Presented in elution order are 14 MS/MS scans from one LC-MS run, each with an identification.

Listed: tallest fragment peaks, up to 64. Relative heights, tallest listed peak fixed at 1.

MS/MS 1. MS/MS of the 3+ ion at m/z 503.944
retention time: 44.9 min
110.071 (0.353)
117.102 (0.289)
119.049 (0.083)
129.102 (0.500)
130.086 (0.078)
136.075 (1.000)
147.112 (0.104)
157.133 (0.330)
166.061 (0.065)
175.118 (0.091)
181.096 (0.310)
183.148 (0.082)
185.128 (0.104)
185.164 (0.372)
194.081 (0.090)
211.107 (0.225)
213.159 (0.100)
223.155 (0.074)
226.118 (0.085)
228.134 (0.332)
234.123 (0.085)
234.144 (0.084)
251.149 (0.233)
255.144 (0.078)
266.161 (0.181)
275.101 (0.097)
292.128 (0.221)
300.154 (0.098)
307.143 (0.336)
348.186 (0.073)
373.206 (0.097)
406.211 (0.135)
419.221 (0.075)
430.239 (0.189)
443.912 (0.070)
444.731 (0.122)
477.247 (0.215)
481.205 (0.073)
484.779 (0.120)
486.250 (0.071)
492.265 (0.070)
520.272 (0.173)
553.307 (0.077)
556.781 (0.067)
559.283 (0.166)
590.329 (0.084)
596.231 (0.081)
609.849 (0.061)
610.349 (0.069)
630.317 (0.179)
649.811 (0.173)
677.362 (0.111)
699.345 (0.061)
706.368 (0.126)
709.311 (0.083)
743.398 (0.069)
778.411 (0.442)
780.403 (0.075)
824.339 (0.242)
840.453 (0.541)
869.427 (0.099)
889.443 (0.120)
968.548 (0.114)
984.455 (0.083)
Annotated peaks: 175.12 y1; 430.24 y4; 559.28 y5; 630.32 y6; 743.40 y7; 840.45 y8; 968.55 y9; 484.78 y9^2; 553.31 y10^2; 609.85 y11^2; 292.13 b2; 255.14 y2-NH3; 275.10 b2-NH3; 110.07 imm. H; 136.08 imm. Y; 610.35 y11^2 M+1
Possible peptides:
- YQLHKPLAEGTPR | confident, 99%

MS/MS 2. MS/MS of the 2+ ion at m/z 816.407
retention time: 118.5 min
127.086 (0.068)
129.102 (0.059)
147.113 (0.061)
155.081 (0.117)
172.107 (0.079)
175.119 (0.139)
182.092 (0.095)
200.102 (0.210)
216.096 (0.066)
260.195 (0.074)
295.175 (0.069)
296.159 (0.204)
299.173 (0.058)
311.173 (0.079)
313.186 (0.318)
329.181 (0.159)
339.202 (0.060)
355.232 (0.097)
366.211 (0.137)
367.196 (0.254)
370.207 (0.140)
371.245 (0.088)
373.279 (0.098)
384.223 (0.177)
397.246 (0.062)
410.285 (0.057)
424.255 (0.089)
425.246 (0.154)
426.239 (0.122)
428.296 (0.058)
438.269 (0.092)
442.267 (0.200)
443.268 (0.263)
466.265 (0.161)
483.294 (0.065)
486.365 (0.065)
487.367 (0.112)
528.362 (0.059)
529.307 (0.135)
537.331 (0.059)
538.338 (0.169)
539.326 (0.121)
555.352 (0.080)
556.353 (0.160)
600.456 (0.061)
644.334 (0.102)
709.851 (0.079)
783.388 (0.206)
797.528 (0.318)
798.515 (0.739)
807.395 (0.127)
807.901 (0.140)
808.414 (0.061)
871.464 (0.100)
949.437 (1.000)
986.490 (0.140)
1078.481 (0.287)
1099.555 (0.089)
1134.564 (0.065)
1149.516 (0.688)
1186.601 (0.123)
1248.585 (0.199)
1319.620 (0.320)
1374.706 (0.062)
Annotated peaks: 175.12 y1; 949.44 y8; 1078.48 y9; 1149.52 y10; 1248.59 y11; 1319.62 y12; 200.10 b2; 313.19 b3; 384.22 b4; 483.29 b5; 182.09 b2-H2O; 295.18 b3-H2O; 296.16 b3-NH3; 366.21 b4-H2O; 367.20 b4-NH3; 466.27 b5-NH3; 172.11 a2; 807.40 precursor-H2O^2; 355.23 internal-AIAV; 807.90 precursor-H2O^2 M+1
Possible peptides:
- QAIAVAEPSTSEC(+57.02)LR | confident, 99%

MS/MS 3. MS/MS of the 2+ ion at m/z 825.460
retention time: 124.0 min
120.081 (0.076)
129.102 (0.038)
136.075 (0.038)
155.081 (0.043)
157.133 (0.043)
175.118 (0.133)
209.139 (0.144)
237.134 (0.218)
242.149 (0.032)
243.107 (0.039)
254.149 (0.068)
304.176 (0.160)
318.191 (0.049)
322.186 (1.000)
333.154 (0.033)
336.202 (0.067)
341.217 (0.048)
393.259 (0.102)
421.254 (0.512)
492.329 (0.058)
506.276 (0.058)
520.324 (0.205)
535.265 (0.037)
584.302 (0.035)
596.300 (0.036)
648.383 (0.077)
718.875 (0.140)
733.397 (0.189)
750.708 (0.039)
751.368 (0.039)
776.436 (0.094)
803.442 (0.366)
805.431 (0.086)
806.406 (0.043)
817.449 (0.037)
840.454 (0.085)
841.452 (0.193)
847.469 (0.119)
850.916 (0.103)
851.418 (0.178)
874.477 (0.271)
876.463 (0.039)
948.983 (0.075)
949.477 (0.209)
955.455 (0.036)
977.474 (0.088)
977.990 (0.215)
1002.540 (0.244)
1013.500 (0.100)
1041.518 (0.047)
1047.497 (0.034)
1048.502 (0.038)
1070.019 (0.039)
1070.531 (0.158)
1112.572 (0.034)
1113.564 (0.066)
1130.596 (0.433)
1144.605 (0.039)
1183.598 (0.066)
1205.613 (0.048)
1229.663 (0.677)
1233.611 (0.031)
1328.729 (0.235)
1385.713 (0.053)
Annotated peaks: 175.12 y1; 506.28 y4; 803.44 y7; 874.48 y8; 1002.54 y9; 1130.60 y10; 1229.66 y11; 1328.73 y12; 733.40 y13^2; 322.19 b3; 421.25 b4; 520.32 b5; 648.38 b6; 776.44 b7; 847.47 b8; 1113.56 y10-NH3; 304.18 b3-H2O; 157.13 a2; 393.26 a4; 492.33 a5; 209.14 internal-HV-CO; 237.13 internal-HV; 336.20 internal-HVV
Possible peptides:
- AIHVVQQAPTVTMVR | confident, 99%

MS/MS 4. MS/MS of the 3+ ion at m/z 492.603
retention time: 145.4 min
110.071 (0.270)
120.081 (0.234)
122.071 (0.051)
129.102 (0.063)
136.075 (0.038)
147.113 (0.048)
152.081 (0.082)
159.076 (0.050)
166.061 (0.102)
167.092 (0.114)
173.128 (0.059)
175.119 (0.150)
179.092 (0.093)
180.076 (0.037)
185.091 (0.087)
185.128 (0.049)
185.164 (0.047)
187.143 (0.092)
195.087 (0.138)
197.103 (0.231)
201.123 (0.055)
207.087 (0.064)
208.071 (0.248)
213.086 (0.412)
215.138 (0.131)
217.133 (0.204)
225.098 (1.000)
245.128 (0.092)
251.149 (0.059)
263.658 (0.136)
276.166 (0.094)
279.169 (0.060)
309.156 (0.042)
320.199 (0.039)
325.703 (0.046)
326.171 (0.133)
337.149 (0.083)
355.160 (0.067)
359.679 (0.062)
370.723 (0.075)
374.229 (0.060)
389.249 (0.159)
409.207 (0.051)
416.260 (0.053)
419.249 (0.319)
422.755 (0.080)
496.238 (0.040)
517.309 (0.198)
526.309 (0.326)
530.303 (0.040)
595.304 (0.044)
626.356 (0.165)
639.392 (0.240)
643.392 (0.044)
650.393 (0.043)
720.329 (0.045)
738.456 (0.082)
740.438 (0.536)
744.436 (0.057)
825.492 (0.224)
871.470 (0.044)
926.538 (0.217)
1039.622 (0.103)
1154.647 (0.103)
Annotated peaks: 175.12 y1; 276.17 y2; 389.25 y3; 526.31 y4; 263.66 y4^2; 639.39 y5; 320.20 y5^2; 738.46 y6; 825.49 y7; 926.54 y8; 1039.62 y9; 1154.65 y10; 626.36 y11^2; 225.10 b2; 207.09 b2-H2O; 720.33 b7-H2O; 197.10 a2; 185.09 internal-PD-CO; 187.14 internal-LT-CO; 213.09 internal-PD; 215.14 internal-LT; 251.15 internal-IH; 326.17 internal-PDL; 110.07 imm. H
Possible peptides:
- SHPDLTSVIHLTR | confident, 99%

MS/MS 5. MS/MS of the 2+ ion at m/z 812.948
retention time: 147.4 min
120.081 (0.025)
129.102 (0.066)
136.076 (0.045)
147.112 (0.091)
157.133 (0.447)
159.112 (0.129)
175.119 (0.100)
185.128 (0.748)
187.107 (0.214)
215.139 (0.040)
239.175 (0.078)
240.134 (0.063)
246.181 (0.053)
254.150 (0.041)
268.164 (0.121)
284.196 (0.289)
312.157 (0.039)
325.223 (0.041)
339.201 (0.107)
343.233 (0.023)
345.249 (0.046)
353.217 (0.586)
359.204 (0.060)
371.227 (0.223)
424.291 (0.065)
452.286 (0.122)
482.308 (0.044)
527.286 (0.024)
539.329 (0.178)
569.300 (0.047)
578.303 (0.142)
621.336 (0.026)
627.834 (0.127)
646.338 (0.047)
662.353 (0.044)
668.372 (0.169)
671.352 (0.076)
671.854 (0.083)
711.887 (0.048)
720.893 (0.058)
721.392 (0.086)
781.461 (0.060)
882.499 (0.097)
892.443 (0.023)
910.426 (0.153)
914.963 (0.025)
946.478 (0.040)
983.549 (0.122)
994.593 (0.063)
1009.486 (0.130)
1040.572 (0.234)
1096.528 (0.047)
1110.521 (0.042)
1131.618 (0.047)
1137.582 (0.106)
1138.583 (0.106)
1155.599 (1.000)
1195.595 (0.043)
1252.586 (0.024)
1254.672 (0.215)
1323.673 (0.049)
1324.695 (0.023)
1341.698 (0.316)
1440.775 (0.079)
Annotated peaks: 147.11 y1; 246.18 y2; 345.25 y3; 482.31 y4; 539.33 y5; 668.37 y6; 781.46 y7; 882.50 y8; 983.55 y9; 1040.57 y10; 1155.60 y11; 578.30 y11^2; 1254.67 y12; 627.83 y12^2; 1341.70 y13; 671.35 y13^2; 1440.78 y14; 720.89 y14^2; 185.13 b2; 284.20 b3; 371.23 b4; 129.10 y1-H2O; 1137.58 y11-H2O; 569.30 y11-H2O^2; 662.35 y13-H2O^2; 711.89 y14-H2O^2; 353.22 b4-H2O; 452.29 b5-H2O; 157.13 a2; 343.23 a4; 159.11 internal-VS-CO; 187.11 internal-VS; 215.14 internal-TI; 671.85 y13^2 M+1; 721.39 y14^2 M+1; 1138.58 y11-H2O M+1
Possible peptides:
- AIVSVN(+0.98)GTTIEGHVVK | confident, 99%

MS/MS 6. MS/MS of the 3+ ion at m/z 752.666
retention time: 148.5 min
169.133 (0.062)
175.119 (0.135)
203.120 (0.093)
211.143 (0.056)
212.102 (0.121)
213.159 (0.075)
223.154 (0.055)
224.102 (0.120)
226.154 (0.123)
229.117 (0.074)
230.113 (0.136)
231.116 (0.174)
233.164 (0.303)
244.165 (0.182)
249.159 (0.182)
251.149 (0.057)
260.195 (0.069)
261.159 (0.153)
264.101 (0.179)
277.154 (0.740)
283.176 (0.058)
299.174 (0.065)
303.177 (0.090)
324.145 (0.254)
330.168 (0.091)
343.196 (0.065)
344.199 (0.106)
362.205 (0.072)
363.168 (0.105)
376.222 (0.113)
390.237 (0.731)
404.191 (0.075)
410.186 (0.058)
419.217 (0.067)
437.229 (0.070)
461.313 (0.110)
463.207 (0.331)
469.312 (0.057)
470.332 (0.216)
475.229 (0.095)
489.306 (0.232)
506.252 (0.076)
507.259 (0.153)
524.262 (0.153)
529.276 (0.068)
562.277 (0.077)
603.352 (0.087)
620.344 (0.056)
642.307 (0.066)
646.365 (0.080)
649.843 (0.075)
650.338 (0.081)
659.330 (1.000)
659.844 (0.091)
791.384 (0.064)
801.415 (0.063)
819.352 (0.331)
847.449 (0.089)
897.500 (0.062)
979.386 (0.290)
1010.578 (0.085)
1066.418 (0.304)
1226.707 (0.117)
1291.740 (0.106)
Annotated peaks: 175.12 y1; 303.18 y2; 463.21 y3; 562.28 y4; 659.33 y5; 330.17 y5^2; 819.35 y6; 410.19 y6^2; 979.39 y7; 1066.42 y8; 261.16 b2; 362.21 b3; 603.35 b5; 642.31 y5-NH3; 344.20 b3-H2O; 801.42 b7-H2O; 233.16 a2; 343.20 internal-ITQ
Possible peptides:
- FITQLTDENQSC(+57.02)C(+57.02)PVC(+57.02)QR | confident, 99%

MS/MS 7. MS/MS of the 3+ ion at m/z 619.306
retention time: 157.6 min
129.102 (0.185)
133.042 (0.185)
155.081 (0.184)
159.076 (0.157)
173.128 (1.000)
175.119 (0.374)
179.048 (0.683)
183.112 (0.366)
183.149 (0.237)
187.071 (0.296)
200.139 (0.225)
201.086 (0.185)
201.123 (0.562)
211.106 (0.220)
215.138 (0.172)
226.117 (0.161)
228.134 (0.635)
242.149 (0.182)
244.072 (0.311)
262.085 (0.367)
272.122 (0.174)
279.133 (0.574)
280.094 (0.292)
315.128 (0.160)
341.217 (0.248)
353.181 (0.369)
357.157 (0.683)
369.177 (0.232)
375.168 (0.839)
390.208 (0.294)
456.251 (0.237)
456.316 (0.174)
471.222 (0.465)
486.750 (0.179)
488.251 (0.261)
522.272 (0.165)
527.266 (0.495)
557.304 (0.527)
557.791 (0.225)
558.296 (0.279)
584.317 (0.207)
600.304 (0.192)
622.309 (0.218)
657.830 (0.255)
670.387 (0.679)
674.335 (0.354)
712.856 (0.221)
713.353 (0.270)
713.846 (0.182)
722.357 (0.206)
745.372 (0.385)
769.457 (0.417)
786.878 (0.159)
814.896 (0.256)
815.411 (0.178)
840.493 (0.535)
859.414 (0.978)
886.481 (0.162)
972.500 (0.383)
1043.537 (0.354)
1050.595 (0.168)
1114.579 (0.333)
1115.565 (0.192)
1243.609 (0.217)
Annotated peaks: 175.12 y1; 390.21 y3; 527.27 y4; 674.34 y5; 745.37 y6; 859.41 y7; 972.50 y8; 486.75 y8^2; 1043.54 y9; 522.27 y9^2; 1114.58 y10; 557.79 y10^2; 1243.61 y11; 622.31 y11^2; 657.83 y12^2; 814.90 y15^2; 228.13 b2; 712.86 y13-H2O^2; 211.11 b2-NH3; 200.14 a2; 272.12 internal-AEA; 315.13 internal-GEQ; 558.30 y10^2 M+1; 713.35 y13-H2O^2 M+1
Possible peptides:
- LNGEQAEAAINAFHQSR | confident, 99%

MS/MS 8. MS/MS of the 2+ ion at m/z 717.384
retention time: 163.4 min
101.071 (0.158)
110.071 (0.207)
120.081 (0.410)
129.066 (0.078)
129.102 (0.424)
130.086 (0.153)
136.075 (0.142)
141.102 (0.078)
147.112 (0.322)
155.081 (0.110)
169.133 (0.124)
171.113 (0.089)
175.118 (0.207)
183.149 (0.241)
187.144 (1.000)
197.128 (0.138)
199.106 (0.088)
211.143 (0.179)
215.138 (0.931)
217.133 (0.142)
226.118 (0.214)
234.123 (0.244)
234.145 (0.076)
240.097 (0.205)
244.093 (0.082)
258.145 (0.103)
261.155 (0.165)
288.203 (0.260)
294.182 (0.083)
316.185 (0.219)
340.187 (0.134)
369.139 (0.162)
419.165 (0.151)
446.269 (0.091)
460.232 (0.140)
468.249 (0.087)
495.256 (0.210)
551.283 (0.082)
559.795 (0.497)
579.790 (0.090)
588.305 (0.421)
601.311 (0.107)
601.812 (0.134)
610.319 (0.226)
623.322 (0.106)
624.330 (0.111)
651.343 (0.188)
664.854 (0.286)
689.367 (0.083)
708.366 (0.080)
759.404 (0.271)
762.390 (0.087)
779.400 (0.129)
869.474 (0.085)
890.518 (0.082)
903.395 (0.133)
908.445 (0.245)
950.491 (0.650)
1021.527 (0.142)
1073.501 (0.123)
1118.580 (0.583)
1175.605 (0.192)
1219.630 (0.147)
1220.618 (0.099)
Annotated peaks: 147.11 y1; 261.16 y2; 495.26 y4; 651.34 y6; 779.40 y7; 908.45 y8; 1021.53 y9; 1118.58 y10; 559.80 y10^2; 1219.63 y11; 610.32 y11^2; 215.14 b2; 316.19 b3; 129.10 y1-H2O; 130.09 y1-NH3; 551.28 y10-NH3^2; 601.31 y11-H2O^2; 197.13 b2-H2O; 187.14 a2; 171.11 internal-TP-CO; 183.15 internal-PL-CO; 199.11 internal-TP; 211.14 internal-PL; 340.19 internal-PLE; 624.33 internal-PLEQGV; 101.07 imm. Q; 120.08 imm. F; 601.81 y11-H2O^2 M+1
Possible peptides:
- TLTPLEQGVSFNK | confident, 99%

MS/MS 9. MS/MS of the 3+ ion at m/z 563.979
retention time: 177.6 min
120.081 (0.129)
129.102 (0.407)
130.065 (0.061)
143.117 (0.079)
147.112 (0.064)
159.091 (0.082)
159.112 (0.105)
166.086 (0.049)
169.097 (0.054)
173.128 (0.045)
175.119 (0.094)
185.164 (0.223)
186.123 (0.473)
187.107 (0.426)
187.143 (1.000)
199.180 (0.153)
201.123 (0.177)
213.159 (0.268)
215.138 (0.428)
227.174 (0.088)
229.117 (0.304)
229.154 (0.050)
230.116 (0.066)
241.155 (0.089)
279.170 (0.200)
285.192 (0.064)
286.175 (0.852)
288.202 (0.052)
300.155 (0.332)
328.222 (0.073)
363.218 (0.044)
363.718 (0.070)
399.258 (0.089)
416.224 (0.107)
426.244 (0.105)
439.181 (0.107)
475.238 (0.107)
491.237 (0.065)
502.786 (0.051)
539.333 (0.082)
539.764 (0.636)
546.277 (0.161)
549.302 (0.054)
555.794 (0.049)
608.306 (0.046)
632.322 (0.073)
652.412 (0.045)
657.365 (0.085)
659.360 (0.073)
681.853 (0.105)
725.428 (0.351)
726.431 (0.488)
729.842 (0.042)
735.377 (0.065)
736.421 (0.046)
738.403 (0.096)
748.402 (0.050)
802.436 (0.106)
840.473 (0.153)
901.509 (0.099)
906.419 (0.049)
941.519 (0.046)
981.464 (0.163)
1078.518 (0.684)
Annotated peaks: 147.11 y1; 608.31 y5; 981.46 y8; 491.24 y8^2; 1078.52 y9; 539.76 y9^2; 632.32 y11^2; 681.85 y12^2; 738.40 y13^2; 215.14 b2; 328.22 b3; 129.10 y1-H2O; 187.14 a2; 285.19 internal-VGK; 120.08 imm. F
Possible peptides:
- TLLVGKPPFETSC(+57.02)LK | confident, 99%

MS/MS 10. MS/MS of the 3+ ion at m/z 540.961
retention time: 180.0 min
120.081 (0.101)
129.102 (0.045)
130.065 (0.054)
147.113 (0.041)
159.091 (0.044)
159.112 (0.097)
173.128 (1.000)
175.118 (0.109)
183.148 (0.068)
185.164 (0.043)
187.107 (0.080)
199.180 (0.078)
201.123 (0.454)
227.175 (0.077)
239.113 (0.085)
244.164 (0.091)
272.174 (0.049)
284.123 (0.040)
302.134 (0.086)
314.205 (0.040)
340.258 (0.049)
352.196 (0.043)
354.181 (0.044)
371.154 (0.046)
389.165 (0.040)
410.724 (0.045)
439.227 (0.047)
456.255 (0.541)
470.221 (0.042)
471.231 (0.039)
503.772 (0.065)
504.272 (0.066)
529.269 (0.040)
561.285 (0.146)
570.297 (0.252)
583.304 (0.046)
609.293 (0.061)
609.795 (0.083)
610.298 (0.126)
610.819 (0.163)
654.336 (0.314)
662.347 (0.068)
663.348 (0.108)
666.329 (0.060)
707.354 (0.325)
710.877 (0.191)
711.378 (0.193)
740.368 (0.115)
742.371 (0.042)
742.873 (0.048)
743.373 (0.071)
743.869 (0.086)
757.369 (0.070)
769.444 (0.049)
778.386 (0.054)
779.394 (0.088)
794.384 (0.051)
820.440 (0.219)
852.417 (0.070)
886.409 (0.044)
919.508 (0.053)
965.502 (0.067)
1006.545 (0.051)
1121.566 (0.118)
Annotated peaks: 175.12 y1; 456.26 y4; 570.30 y5; 707.35 y6; 354.18 y6^2; 820.44 y7; 410.72 y7^2; 919.51 y8; 1006.55 y9; 503.77 y9^2; 1121.57 y10; 561.29 y10^2; 610.82 y11^2; 654.34 y12^2; 710.88 y13^2; 201.12 b2; 314.21 b3; 439.23 y4-NH3; 173.13 a2; 159.11 internal-SV-CO; 187.11 internal-SV; 199.18 internal-LL-CO; 227.18 internal-LL; 284.12 internal-SVD-H2O; 302.13 internal-SVD; 389.17 internal-SVDS; 504.27 y9^2 M+1; 711.38 y13^2 M+1
Possible peptides:
- SLLSVDSVLHNPPSR | confident, 99%

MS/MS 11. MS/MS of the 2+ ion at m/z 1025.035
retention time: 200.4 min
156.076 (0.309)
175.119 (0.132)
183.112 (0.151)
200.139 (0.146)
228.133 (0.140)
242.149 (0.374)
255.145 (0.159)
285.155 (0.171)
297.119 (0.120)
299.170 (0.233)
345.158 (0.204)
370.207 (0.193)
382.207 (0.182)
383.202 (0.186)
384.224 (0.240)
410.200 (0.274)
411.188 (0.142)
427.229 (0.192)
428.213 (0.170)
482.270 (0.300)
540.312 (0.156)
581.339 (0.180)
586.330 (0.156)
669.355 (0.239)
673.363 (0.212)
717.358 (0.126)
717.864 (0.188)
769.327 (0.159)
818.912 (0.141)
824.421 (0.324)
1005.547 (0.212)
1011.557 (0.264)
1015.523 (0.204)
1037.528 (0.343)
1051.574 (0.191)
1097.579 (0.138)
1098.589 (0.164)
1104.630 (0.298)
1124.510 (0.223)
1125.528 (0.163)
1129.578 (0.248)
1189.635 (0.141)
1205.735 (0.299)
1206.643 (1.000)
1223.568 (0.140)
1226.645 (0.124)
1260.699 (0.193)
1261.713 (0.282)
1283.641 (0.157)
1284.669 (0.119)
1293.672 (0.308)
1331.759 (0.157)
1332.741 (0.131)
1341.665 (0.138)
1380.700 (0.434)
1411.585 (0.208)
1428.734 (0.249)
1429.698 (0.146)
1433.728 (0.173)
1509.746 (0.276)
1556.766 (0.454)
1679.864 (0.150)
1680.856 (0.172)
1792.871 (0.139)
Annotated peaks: 156.08 y1; 255.15 y2; 383.20 y3; 482.27 y4; 581.34 y5; 824.42 y7; 1206.64 y11; 1293.67 y12; 1380.70 y13; 1509.75 y14; 1679.86 y16; 242.15 b2; 370.21 b3; 427.23 b4; 540.31 b5; 669.36 b6; 410.20 b4-NH3; 299.17 internal-QGL; 428.21 internal-QGLE; 1680.86 y16 M+1
Possible peptides:
- LQQGLESSPATINEVVQVH | confident, 99%

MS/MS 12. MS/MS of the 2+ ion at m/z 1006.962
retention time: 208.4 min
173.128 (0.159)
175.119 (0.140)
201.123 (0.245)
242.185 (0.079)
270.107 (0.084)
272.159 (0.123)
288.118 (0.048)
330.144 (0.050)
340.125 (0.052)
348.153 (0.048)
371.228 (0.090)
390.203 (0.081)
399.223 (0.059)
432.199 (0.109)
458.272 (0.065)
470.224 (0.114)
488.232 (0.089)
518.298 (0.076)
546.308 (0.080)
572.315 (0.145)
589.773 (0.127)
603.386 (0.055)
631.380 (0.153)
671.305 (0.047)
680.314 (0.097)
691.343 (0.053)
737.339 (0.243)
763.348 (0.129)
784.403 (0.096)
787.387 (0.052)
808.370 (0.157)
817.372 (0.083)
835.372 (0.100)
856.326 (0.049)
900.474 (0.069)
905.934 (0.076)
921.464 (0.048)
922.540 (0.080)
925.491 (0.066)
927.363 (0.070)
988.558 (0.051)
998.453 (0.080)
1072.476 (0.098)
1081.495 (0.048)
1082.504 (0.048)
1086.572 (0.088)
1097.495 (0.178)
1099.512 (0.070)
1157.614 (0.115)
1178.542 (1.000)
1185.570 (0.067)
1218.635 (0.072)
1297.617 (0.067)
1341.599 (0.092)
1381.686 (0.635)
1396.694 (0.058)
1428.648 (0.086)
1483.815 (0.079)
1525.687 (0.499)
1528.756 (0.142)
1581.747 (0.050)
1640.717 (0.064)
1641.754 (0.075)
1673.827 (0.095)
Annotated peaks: 175.12 y1; 680.31 y5; 737.34 y6; 808.37 y7; 921.46 y8; 1081.50 y9; 1178.54 y10; 589.77 y10^2; 1341.60 y11; 671.31 y11^2; 1428.65 y12; 1525.69 y13; 763.35 y13^2; 1640.72 y14; 201.12 b2; 272.16 b3; 488.23 b5; 835.37 b8; 470.22 b5-H2O; 817.37 b8-H2O; 173.13 a2; 998.45 precursor-NH3^2; 270.11 internal-ATD-H2O; 288.12 internal-ATD; 330.14 internal-PSY-H2O; 348.15 internal-PSY; 1082.50 y9 M+1
Possible peptides:
- SLATDPSYPC(+57.02)LAGPC(+57.02)TFR | confident, 99%

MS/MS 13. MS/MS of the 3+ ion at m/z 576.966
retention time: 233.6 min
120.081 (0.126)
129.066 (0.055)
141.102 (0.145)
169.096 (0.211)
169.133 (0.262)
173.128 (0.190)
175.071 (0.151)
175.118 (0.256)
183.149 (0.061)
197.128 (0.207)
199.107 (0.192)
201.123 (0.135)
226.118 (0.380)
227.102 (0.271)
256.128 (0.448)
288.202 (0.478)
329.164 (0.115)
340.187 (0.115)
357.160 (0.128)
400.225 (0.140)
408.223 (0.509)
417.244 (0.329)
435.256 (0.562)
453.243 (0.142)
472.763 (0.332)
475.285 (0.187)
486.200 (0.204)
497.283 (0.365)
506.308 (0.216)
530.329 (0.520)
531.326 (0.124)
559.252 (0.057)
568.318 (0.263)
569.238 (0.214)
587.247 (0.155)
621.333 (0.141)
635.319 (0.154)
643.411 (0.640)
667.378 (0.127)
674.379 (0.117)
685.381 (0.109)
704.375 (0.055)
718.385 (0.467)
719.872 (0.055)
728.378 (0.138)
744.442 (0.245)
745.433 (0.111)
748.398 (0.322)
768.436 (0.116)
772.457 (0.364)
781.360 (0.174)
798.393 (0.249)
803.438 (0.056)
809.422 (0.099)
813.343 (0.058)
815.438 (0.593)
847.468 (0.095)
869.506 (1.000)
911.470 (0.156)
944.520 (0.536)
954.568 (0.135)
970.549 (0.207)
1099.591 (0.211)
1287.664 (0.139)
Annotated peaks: 175.12 y1; 288.20 y2; 417.24 y3; 530.33 y4; 643.41 y5; 772.46 y6; 869.51 y7; 435.26 y7^2; 970.55 y8; 1099.59 y9; 1287.66 y11; 728.38 y13^2; 175.07 b2; 719.87 y13-NH3^2; 256.13 b3-H2O; 226.12 internal-PAG; 340.19 internal-PEL; 357.16 internal-PAGM; 486.20 internal-PAGME; 587.25 internal-PAGMET
Possible peptides:
- SSVPAGMETPELIELR | confident, 99%

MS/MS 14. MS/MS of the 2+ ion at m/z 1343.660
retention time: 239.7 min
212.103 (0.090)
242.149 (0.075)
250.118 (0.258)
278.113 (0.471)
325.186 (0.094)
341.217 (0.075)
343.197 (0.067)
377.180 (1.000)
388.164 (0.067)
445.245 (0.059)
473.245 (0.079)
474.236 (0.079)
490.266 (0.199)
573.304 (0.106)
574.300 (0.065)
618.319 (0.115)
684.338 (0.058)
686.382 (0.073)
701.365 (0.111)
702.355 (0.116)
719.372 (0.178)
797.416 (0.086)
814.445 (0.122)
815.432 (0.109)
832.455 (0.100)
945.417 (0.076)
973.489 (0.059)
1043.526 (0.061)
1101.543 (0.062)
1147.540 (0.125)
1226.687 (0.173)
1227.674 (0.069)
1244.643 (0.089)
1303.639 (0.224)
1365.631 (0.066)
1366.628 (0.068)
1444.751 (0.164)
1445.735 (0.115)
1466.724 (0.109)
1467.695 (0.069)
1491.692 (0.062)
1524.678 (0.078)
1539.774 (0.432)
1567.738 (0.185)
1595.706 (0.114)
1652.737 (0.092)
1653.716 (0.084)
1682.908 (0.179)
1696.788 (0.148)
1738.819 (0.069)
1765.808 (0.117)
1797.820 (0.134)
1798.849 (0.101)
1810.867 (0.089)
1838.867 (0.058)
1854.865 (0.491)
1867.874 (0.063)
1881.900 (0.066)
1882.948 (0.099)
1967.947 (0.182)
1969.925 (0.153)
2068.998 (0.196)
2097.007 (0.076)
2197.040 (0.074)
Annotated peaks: 1147.54 y12; 1303.64 y13; 1466.72 y14; 1567.74 y15; 1696.79 y16; 1797.82 y17; 1854.87 y18; 1967.95 y19; 2069.00 y20; 2197.04 y21; 278.11 b2; 377.18 b3; 490.27 b4; 618.32 b5; 719.37 b6; 832.46 b7; 1539.77 b13; 1810.87 b16; 1881.90 b17; 2097.01 b19; 242.15 y3-H2O; 473.25 b4-NH3; 701.37 b6-H2O; 702.36 b6-NH3; 814.45 b7-H2O; 815.43 b7-NH3; 973.49 b9-NH3; 1101.54 b10-H2O; 1366.63 b12-NH3; 250.12 a2; 325.19 internal-LQT-H2O; 341.22 internal-VLQ; 343.20 internal-LQT; 388.16 internal-QC(+57.02)V
Possible peptides:
- NYVLQTLGTETYRPSSASQC(+57.02)VAGIA | confident, 99%

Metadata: Sampled organism(s): Homo sapiens. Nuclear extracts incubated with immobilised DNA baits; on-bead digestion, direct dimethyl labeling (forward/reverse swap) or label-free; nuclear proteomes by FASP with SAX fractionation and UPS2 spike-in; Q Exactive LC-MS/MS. Sample details: strain: K562; treatment: none (nuclear proteome); extract: nuclear extract, FASP digest; method: label-free, SAX fractionation; fraction: SAX pH 11. Fragmentation | HCD.